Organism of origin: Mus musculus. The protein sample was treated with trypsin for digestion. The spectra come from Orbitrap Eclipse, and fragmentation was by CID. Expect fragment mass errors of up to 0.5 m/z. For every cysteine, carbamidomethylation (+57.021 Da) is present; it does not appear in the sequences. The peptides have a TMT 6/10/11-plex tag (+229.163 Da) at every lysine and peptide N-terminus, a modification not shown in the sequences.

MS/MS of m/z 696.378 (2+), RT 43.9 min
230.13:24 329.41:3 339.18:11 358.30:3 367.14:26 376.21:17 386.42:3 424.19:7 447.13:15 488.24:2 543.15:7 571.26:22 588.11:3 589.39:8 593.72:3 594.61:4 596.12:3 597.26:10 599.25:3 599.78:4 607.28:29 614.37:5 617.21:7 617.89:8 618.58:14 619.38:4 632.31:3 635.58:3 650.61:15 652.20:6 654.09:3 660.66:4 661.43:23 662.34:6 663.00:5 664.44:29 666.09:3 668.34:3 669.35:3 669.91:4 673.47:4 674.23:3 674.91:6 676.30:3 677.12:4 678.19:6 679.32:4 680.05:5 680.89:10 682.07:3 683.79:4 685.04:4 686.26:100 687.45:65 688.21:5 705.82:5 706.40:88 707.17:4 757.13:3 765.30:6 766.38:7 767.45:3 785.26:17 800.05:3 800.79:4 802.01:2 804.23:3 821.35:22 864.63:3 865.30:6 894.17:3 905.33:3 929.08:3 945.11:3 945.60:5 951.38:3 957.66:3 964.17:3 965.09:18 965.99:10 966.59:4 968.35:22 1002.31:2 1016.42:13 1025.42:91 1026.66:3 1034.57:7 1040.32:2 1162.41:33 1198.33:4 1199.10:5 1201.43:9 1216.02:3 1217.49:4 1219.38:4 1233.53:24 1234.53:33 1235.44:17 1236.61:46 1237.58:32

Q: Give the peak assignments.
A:
376.21,y(1)
447.13,y(2)
607.28,y(3)
706.40,y(4)
821.35,y(5)
968.35,y(6)
1025.42,y(7)
367.14,b(1)
424.19,b(2)
571.26,b(3)
686.26,b(4)
785.26,b(5)
1016.42,b(7)
951.38,y(6)-NH3
668.34,b(4)-H2O
339.18,a(1)
543.15,a(3)

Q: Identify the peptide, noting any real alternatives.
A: HGFDVCAK 0.99

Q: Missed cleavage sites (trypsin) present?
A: No missed sites.

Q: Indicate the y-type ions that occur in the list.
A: y1, y2, y3, y4, y5, y6 and y7.

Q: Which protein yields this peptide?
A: Solute carrier family 12 member 5 (Slc12a5, Q91V14), residues 320 to 327.

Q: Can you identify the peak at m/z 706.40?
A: The ion observed at m/z 706.40 is y(4). It represents the last 4 residues (VCAK), charge 1+.